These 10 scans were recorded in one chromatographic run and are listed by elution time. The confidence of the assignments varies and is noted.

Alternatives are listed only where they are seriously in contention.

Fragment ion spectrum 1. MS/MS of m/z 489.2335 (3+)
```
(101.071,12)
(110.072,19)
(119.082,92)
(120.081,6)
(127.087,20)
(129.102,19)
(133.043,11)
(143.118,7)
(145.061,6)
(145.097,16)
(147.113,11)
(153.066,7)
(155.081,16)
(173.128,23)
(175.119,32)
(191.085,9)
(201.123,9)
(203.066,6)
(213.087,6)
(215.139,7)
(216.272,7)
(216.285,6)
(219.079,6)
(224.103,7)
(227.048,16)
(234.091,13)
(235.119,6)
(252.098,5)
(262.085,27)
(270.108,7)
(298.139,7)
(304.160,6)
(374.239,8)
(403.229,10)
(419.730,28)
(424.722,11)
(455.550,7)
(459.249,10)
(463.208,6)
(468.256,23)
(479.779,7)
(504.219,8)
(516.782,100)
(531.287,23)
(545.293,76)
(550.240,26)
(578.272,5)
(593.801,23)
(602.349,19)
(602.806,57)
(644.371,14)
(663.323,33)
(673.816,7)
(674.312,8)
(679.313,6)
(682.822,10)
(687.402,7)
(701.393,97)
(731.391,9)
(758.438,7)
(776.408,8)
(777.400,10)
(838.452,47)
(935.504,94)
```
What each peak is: 175.119 is y(1) +R, 304.160 is y(2) +E, 403.229 is y(3) +V, 531.287 is y(4) +Q, 644.371 is y(5) +I, 701.393 is y(6) +G, 838.452 is y(7) +H, 419.730 is y(7)^2, 935.504 is y(8) +P, 468.256 is y(8)^2, 516.782 is y(9)^2 +P, 545.293 is y(10)^2 +G, 602.806 is y(11)^2 +N(deam), 682.822 is y(12)^2 +C(cam), 455.550 is y(12)^3, 262.085 is b(2) +TC(cam), 459.249 is y(8)-H2O^2, 593.801 is y(11)-H2O^2, 673.816 is y(12)-H2O^2, 674.312 is y(12)-NH3^2, 234.091 is a(2), 127.087 is int. GP-CO, 155.081 is int. GP, 235.119 is int. PH, 270.108 is int. N(deam)GP, 101.071 is imm Q, 110.072 is imm H, 133.043 is imm C(cam)
Call: TC(cam)N(deam)GPPHGIQVER
Match probability: 99%
Other contenders: none found
Share of listed intensity explained: 64%
Cleavages seen: 12 of 12

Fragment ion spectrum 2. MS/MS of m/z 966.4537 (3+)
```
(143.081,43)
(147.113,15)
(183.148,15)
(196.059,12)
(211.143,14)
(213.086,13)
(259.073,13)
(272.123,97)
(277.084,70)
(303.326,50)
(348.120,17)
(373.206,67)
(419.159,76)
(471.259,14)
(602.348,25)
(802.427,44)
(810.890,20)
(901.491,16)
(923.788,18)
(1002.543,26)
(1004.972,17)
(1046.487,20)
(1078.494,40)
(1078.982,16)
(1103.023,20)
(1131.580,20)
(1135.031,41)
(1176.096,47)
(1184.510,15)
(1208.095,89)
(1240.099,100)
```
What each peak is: 147.113 is y(1) +K, 373.206 is y(3) +PE, 602.348 is y(5) +KT, 802.427 is y(7) +AE, 901.491 is y(8) +V, 1002.543 is y(9) +T, 1131.580 is y(10) +E, 1078.494 is y(20)^2, 1135.031 is y(21)^2 +I, 1240.099 is y(23)^2 +PI, 143.081 is b(2) +AA, 272.123 is b(3) +E, 419.159 is b(4) +M(ox), 183.148 is int. PI-CO, 211.143 is int. PI, 259.073 is int. EM(ox)-H2O, 277.084 is int. EM(ox), 348.120 is int. AEM(ox), 471.259 is int. M(ox)PII
Call: AAEM(ox)PIIMASTEGGM(diox)DIETVAEKTPEK
Match probability: 20%
Other contenders: AAEM(ox)PIIM(diox)ASTEGGMDIETVAEKTPEK (15%)
The doubt is over which residue is modified.

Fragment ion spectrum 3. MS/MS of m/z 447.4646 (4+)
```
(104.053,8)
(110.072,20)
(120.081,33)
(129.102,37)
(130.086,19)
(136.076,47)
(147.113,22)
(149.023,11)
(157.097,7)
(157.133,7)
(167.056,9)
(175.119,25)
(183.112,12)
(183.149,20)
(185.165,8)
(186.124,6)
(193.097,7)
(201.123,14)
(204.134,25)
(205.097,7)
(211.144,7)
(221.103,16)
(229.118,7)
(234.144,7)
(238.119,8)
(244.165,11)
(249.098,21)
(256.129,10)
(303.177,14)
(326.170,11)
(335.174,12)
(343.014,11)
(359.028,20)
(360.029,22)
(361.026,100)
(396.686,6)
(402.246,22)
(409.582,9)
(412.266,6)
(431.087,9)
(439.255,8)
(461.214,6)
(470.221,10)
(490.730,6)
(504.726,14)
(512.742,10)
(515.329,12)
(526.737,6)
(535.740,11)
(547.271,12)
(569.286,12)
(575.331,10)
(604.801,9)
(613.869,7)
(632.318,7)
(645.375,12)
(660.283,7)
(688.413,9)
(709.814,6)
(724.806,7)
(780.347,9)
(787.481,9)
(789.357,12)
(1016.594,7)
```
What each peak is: 147.113 is y(1) +K, 204.134 is y(2) +G, 335.174 is y(3) +M, 660.283 is y(12)^2, 709.814 is y(13)^2 +V, 211.144 is b(2) +IP, 129.102 is y(1)-H2O, 130.086 is y(1)-NH3, 186.124 is y(2)-H2O, 183.149 is a(2), 238.119 is int. PSA-H2O, 256.129 is int. PSA, 104.053 is imm M, 136.076 is imm Y
Call: IPSAVGYQPTLASEMGK with a calcium ion in place of two protons (+37.947 Da); the site is not settled
Match probability: 40%
Other contenders: none found

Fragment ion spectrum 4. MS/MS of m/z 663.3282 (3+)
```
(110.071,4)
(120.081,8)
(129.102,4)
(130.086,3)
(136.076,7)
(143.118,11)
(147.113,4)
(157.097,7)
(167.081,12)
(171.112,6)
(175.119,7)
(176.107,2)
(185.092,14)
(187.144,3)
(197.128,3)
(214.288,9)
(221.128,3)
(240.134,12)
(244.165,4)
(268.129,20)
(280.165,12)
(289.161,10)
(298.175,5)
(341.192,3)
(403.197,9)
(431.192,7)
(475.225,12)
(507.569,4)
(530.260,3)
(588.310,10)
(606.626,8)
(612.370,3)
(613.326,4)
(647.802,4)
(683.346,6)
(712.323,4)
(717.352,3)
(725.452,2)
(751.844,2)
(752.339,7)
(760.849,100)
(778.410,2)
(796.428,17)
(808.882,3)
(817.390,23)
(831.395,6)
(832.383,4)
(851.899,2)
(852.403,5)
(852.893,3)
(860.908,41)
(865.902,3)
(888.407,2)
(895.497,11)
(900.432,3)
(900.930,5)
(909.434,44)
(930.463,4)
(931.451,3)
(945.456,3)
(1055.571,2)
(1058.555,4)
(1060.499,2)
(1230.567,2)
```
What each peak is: 175.119 is y(1) +R, 289.161 is y(2) +N, 475.225 is y(4) +GE, 588.310 is y(5) +L, 717.352 is y(6) +E, 831.395 is y(7) +N, 930.463 is y(8) +V, 647.802 is y(11)^2 +NVE(na), 712.323 is y(12)^2 +E, 760.849 is y(13)^2 +P, 817.390 is y(14)^2 +L, 860.908 is y(15)^2 +S, 909.434 is y(16)^2 +P, 606.626 is y(16)^3, 171.112 is b(2) +VA, 751.844 is y(13)-H2O^2, 752.339 is y(13)-NH3^2, 808.882 is y(14)-NH3^2, 851.899 is y(15)-H2O^2, 900.432 is y(16)-H2O^2, 143.118 is a(2), 157.097 is int. PS-CO, 167.081 is int. PS-H2O, 185.092 is int. PS, 280.165 is int. PSL-H2O, 298.175 is int. PSL, 852.403 is y(15)-H2O^2 isotope, 900.930 is y(16)-H2O^2 isotope
Call: VAPSLPENVEVNELGENR and a sodium ion in place of a proton (+21.982 Da), position not fixed by the fragments
Match probability: 90%
Other contenders: none found

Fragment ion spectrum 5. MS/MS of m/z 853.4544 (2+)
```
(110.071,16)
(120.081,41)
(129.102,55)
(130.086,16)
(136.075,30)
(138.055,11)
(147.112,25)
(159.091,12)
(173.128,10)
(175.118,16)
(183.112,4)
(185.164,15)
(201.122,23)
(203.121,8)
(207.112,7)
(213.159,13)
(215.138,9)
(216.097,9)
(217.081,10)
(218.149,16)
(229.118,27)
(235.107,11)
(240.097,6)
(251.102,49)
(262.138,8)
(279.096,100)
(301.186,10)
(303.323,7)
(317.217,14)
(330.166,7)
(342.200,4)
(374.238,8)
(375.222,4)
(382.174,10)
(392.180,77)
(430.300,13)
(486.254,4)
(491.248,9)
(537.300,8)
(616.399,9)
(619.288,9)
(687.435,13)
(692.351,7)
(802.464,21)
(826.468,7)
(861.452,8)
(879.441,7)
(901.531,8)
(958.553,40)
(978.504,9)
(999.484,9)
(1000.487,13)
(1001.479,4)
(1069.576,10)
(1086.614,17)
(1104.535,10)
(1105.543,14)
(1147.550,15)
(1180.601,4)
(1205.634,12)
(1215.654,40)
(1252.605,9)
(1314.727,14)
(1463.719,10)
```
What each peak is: 147.112 is y(1) +K, 262.138 is y(2) +D, 375.222 is y(3) +I, 619.288 is y(5) +DE, 879.441 is y(7) +FI, 978.504 is y(8) +V, 1205.634 is y(11) +GGI, 1463.719 is y(13) +EE, 826.468 is b(8), 1086.614 is b(10) +FI, 129.102 is y(1)-H2O, 130.086 is y(1)-NH3, 486.254 is y(4)-H2O, 537.300 is y(9)-H2O^2, 120.081 is imm F
Call: KIEEGGIVFIDEIDK as its M+1 isotope
Match probability: 99%
Other contenders: none found
Share of listed intensity explained: 22%
Cleavages seen: 8 of 14

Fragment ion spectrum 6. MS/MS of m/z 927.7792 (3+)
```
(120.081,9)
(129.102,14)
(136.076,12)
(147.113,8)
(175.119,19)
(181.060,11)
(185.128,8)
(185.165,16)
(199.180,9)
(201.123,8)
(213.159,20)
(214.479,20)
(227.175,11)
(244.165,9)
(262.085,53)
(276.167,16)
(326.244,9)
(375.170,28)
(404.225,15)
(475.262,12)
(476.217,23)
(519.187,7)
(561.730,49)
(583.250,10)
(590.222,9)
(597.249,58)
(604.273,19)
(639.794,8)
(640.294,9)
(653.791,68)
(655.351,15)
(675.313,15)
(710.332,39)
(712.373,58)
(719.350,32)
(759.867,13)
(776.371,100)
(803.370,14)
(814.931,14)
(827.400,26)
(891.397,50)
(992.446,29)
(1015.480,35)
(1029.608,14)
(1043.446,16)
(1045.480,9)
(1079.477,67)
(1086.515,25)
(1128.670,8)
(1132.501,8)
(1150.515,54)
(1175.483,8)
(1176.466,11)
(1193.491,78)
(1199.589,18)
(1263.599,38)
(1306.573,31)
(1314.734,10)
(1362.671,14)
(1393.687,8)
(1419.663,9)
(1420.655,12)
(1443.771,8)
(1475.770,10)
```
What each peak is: 175.119 is y(1) +R, 276.167 is y(2) +T, 404.225 is y(3) +Q, 475.262 is y(4) +A, 719.350 is y(6) +PM(ox), 776.371 is y(7) +G, 891.397 is y(8) +D, 992.446 is y(9) +T, 1079.477 is y(10) +S, 1150.515 is y(11) +A, 1263.599 is y(12) +I, 1362.671 is y(13) +V, 1193.491 is b(12), 1306.573 is b(13) +I, 1419.663 is b(14) +L, 655.351 is y(6)-CH4SO, 712.373 is y(7)-CH4SO, 827.400 is y(8)-CH4SO, 1015.480 is y(10)-CH4SO, 1086.515 is y(11)-CH4SO, 1132.501 is y(11)-H2O, 1175.483 is b(12)-H2O, 1176.466 is b(12)-NH3, 185.128 is int. AI, 185.165 is int. LV-CO, 199.180 is int. IL-CO, 213.159 is int. LV, 227.175 is int. IL, 326.244 is int. ILV, 1420.655 is b(14) isotope
Call: NMITGAAQM(diox)DGAILVIASTDGPM(ox)AQTR
Match probability: 50%
Other contenders: NM(diox)ITGAAQMDGAILVIASTDGPM(ox)AQTR (30%)
The doubt is over which residue is modified.

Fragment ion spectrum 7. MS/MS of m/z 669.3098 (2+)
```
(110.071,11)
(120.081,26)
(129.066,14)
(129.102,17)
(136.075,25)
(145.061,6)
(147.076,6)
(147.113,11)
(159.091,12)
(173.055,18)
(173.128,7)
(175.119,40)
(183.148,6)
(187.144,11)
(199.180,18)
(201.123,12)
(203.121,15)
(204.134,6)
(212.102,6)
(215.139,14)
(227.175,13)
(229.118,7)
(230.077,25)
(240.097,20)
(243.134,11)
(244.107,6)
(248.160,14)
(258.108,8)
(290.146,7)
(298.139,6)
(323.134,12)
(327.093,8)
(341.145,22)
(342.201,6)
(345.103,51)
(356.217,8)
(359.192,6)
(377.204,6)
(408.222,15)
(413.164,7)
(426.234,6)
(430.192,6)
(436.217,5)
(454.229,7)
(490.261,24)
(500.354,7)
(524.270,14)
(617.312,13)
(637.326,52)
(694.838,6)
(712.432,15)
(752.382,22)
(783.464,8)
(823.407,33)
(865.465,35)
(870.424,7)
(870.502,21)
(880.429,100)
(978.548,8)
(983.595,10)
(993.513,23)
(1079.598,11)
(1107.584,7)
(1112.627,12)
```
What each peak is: none
Call: no reliable match

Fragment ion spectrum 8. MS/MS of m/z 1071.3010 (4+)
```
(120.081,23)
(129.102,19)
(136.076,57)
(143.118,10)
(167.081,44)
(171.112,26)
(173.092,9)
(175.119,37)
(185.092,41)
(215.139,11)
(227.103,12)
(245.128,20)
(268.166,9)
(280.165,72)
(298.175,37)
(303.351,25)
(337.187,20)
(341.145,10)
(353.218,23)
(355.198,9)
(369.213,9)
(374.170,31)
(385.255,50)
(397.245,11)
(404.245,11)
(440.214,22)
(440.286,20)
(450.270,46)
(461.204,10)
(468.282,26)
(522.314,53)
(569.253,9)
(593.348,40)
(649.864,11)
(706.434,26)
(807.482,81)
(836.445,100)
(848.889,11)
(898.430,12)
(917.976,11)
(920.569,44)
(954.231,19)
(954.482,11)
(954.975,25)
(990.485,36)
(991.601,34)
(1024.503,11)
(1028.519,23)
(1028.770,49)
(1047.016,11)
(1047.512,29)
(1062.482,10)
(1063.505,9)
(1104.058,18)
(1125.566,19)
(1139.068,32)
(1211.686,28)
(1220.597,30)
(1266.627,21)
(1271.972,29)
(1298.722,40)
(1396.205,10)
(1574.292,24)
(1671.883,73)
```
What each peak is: 175.119 is y(1) +R, 385.255 is y(3) +PL, 522.314 is y(4) +H, 593.348 is y(5) +A, 706.434 is y(6) +L, 807.482 is y(7) +T, 404.245 is y(7)^2, 920.569 is y(8) +I, 991.601 is y(9) +A, 1211.686 is y(11) +GY, 1298.722 is y(12) +S, 649.864 is y(12)^2, 1671.883 is y(15) +PFE, 836.445 is y(15)^2, 917.976 is y(16)^2 +Y, 1125.566 is y(30)^3, 1271.972 is y(34)^3, 1028.519 is y(37)^4 +PSL, 171.112 is b(2) +VA, 268.166 is b(3) +P, 355.198 is b(4) +S, 468.282 is b(5) +L, 337.187 is b(4)-H2O, 450.270 is b(5)-H2O, 143.118 is a(2), 440.286 is a(5), 167.081 is int. PS-H2O, 185.092 is int. PS, 215.139 is int. IT, 227.103 is int. PE, 245.128 is int. PF, 280.165 is int. PSL-H2O, 298.175 is int. PSL, 341.145 is int. PEN, 369.213 is int. APSL, 374.170 is int. PFE, 440.214 is int. PENV, 461.204 is int. PFES, 569.253 is int. PENVE, 120.081 is imm F, 136.076 is imm Y, 1028.770 is y(37)^4 isotope
Call: VAPSLPENVEVNELGENRSEVIAYPFESGYAITLAHPLR as its M+1 isotope
Match probability: 35%
Other contenders: VAPSLPENVEVNELGEN(deam)RSEVIAYPFESGYAITLAHPLR (35%); VAPSLPENVEVN(deam)ELGENRSEVIAYPFESGYAITLAHPLR (10%)
Deamidation and a 13C precursor both add about 1 Da.

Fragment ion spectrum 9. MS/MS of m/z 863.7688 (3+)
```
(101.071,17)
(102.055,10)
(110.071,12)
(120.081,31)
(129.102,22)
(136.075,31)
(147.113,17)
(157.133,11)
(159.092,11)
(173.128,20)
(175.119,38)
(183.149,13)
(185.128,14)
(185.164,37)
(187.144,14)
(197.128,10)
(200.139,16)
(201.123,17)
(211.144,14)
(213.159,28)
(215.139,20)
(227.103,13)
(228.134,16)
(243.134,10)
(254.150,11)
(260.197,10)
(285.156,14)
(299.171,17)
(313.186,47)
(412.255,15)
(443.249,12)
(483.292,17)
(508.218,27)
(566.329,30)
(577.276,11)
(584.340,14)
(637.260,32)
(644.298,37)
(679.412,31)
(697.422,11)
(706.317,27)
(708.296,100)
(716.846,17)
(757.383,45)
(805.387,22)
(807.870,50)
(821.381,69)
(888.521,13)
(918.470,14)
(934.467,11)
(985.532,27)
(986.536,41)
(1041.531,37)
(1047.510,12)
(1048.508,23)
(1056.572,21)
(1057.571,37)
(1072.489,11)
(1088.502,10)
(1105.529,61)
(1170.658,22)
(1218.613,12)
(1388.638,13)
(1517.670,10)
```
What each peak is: 175.119 is y(1) +R, 706.317 is y(6), 1047.510 is y(9) +DLI, 185.128 is b(2) +IA, 313.186 is b(3) +Q, 412.255 is b(4) +V, 483.292 is b(5) +A, 584.340 is b(6) +T, 697.422 is b(7) +I, 1056.572 is b(11), 566.329 is b(6)-H2O, 679.412 is b(7)-H2O, 157.133 is a(2), 101.071 is imm Q, 102.055 is imm E, 1048.508 is y(9) isotope, 1057.571 is b(11) isotope
Call: IAQVATISANSDEAIGDLIAEAMER as its M+1 isotope
Match probability: 90%
Other contenders: none found
Share of listed intensity explained: 25%
Cleavages seen: 10 of 24

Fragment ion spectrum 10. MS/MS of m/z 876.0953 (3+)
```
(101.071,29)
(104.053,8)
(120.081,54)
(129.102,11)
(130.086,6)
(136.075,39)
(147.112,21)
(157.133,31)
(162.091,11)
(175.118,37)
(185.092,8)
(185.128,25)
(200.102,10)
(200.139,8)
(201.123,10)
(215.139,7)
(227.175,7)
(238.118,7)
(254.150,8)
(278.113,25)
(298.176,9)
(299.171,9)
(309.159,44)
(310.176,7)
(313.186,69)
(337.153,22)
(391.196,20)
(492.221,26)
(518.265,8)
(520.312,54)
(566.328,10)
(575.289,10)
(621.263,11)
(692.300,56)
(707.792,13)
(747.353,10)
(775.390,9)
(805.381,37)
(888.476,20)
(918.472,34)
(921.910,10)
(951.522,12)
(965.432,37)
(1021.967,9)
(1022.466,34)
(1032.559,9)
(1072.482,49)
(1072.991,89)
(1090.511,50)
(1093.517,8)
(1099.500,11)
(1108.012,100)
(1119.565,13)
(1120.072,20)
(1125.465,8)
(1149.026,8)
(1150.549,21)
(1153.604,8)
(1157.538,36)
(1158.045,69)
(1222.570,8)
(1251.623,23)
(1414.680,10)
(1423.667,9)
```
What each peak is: 175.118 is y(1) +R, 492.221 is y(4) +AMD, 621.263 is y(5) +E, 692.300 is y(6) +A, 805.381 is y(7) +I, 918.472 is y(8) +L, 1090.511 is y(10) +GD, 921.910 is y(17)^2, 965.432 is y(18)^2 +S, 1021.967 is y(19)^2 +I, 1072.482 is y(20)^2 +T, 1108.012 is y(21)^2 +A, 1157.538 is y(22)^2 +V, 185.128 is b(2) +IA, 313.186 is b(3) +Q, 1423.667 is b(14), 1099.500 is y(21)-NH3^2, 1149.026 is y(22)-NH3^2, 566.328 is b(6)-H2O, 951.522 is b(10)-H2O, 157.133 is a(2), 200.102 is int. AQ, 201.123 is int. IS, 215.139 is int. TI, 227.175 is int. LI, 299.171 is int. AQV, 101.071 is imm Q, 104.053 is imm M, 1072.991 is y(20)^2 isotope, 1158.045 is y(22)^2 isotope
Call: IAQVATISANSDETIGDLIAEAMDR, carrying a sodium ion in place of a proton (+21.982 Da) at an undetermined site
Match probability: 90%
Other contenders: none found

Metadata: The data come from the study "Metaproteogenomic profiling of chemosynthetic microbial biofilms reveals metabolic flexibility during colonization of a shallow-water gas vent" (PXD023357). Recorded for this sample: organism: microbial mat metagenome (Epsilon- and Gammaproteobacteria); material: filamentous microbial biofilm; setting: shallow-water marine gas vent, about 3 m depth; extract: total protein, Laemmli buffer and urea, in-gel trypsin digest; method: label-free nanoLC-MS/MS, C18, Q Exactive HF, data-dependent acquisition. Peptides were generated by digestion with trypsin.